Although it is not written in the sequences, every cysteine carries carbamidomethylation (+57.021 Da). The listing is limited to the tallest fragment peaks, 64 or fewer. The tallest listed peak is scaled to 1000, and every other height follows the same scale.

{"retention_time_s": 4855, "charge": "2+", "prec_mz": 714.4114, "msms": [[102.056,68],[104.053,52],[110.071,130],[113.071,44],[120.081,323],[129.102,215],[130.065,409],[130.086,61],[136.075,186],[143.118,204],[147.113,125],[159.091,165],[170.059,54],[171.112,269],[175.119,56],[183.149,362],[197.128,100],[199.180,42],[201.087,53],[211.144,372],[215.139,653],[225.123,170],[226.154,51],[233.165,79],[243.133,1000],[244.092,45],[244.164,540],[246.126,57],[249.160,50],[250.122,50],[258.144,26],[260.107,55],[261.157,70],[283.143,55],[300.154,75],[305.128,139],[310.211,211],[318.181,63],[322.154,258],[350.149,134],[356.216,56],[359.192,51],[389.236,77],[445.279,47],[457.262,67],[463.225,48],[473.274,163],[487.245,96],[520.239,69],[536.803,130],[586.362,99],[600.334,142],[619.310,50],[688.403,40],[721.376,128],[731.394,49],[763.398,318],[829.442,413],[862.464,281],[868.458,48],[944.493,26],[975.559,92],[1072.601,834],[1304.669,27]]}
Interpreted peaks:
- 243.133: b2
- 1072.601: y9
- 215.139: a2
- 244.164: y2
- 211.144: internal-IP
- 183.149: internal-IP-28
- 763.398: y6
- 862.464: y7
- 129.102: y1-18
- 310.211: internal-PLV
- 136.075: imm Y
- 225.123: b2-18
- 473.274: internal-PLVY
- 600.334: y5
- 536.803: y9^2+
- 147.113: y1
- 586.362: internal-PLVYI
- 487.245: y4
- 975.559: y8
- 520.239: internal-YIQD
- 102.056: a1
- 130.086: y1-17
- 356.216: b3
- 226.154: y2-18
- 359.192: y3
- 244.092: internal-QD
Leading candidate: ELIPLVYIQDPK, probability 99%
Calculated mass: 1426.8072 Da
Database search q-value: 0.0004
Source protein: Alpha-2-macroglobulin (A2M, P01023)
Peptide ends: one end was not made by the enzyme
Order taken from the database: E1-L2

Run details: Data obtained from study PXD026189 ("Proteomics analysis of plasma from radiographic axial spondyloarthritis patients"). The origin of the sample is Homo sapiens. Sample conditions: material: depleted plasma; treatment: adalimumab; clinical group: axial spondyloarthritis, non-responder. Digest: trypsin. Data acquired on Q Exactive HF.